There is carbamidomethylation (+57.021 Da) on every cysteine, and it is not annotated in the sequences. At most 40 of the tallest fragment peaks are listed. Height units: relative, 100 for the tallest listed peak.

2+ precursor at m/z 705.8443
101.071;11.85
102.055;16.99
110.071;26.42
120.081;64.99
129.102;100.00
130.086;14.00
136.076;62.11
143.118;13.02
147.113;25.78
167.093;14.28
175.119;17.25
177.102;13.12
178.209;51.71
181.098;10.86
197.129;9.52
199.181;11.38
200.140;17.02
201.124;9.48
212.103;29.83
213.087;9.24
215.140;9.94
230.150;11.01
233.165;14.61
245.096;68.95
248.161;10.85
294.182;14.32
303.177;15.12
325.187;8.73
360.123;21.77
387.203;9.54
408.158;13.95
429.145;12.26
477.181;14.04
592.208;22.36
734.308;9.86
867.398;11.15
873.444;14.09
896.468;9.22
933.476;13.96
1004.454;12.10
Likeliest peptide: unidentified
Precursor neutral mass: 1409.674 Da

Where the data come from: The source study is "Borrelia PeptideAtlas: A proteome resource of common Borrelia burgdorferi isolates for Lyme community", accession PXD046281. Taxonomy: Borreliella burgdorferi. Sample conditions: run type: fraction series; strain: B31-5A4; extract: total proteome, high pH reversed-phase fractionation; fraction: fraction 7.